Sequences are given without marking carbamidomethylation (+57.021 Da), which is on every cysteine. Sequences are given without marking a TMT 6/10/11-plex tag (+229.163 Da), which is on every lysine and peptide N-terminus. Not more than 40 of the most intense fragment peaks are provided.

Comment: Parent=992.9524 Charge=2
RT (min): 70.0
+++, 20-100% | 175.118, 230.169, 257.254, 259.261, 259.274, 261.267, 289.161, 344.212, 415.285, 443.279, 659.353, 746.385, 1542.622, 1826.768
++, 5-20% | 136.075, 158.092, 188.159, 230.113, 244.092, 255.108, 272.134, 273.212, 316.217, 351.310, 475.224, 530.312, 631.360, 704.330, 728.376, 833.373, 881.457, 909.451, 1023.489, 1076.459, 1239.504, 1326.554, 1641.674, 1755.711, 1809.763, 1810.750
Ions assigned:
mz,ion
175.118,y1 +R
289.161,y2 +N
475.224,y4 +GE
704.330,y6 +TQ
833.373,y7 +E
1076.459,y9 +NE
1326.554,y11 +SY
1542.622,y13 +SE
344.212,b1 +N
443.279,b2 +V
530.312,b3 +S
659.353,b4 +E
746.385,b5 +S
909.451,b6 +Y
1023.489,b7 +N
158.092,y1-NH3
272.134,y2-NH3
728.376,b5-H2O
316.217,a1
415.285,a2
631.360,a4
881.457,a6
230.113,internal TQ
244.092,internal NE
136.075,imm. Y
230.169,whole tag
Likeliest peptide: NVSESYNEETQGENR
Estimated confidence: 0.99
Alternatives: -
PTMs: only the fixed ones; Chemical formula: C77[13C]4H126N23[15N]O34; Theoretical neutral mass: 1983.8973 Da; Precursor error: -3.5 ppm; Intensity explained: 52%; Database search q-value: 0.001; Protein match: Uncharacterized protein (MGAL_10B021717, A0A8B6FP69); Position in protein: 38-52; Protein's organism: Mytilus galloprovincialis; Precursor neutral mass: 1983.890 Da; Order not fixed by the main ion series: T10-Q11, G12-E13

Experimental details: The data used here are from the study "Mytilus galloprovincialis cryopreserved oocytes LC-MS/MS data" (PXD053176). Source species: Mytilus galloprovincialis. Sample conditions: material: oocytes; multiplexed conditions: seawater control, DMSO 1.5 M, ethylene glycol 1.5 M, each cryoprotectant with flash freezing or monitored slow freezing; fraction: 1. The digestion used trypsin. MS instrument: LTQ Orbitrap Elite.